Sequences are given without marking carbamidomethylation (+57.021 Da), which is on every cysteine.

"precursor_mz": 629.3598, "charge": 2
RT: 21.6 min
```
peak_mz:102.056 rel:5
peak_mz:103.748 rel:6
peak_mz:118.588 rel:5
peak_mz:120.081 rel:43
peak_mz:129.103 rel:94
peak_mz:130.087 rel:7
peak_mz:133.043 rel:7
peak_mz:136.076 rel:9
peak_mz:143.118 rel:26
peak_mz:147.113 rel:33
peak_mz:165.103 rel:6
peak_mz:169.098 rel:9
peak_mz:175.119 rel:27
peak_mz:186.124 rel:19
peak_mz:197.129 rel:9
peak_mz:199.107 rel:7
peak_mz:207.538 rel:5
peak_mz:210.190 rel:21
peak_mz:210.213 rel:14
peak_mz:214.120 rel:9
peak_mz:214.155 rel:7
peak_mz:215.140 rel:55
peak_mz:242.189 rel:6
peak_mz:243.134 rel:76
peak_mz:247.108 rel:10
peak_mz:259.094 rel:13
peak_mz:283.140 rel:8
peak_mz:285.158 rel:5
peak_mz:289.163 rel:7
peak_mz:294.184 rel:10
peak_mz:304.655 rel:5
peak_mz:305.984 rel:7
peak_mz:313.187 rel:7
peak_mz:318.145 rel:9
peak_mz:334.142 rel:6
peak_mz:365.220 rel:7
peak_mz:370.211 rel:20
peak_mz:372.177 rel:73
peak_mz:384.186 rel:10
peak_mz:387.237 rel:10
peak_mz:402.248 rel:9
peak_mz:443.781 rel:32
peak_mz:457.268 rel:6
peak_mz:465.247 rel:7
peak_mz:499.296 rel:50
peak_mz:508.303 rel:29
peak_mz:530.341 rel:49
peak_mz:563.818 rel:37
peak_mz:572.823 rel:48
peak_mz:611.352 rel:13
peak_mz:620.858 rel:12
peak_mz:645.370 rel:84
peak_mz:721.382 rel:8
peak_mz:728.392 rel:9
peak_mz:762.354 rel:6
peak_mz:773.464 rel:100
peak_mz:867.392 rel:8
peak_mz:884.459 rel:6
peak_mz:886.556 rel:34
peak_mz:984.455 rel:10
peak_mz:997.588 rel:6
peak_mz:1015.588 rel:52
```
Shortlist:
1. IEEIKDKINR [very strong]
Molecular formula: C54H96N16O18
Precursor error: -3.0 ppm
Cleavages seen: 9 of 9
Residues whose order the peaks leave open: none
Annotated peaks:
* 102.056 = imm. E
* 175.119 = y1
* 215.140 = a2
* 242.189 = internal IK
* 243.134 = b2
* 259.094 = internal EE
* 289.163 = y2
* 372.177 = b3
* 387.237 = y6(2+)
* 402.248 = y3
* 443.781 = y7(2+)
* 499.296 = y8-H2O(2+)
* 508.303 = y8(2+)
* 530.341 = y4
* 563.818 = y9-H2O(2+)
* 572.823 = y9(2+)
* 620.858 = prec-NH3(2+)
* 645.370 = y5
* 728.392 = b6
* 773.464 = y6
* 886.556 = y7
* 997.588 = y8-H2O
* 1015.588 = y8

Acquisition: Organism of origin: Clostridioides difficile 630. The proteins underwent trypsin digestion. Spectra from Q Exactive HF, fragmentation method HCD.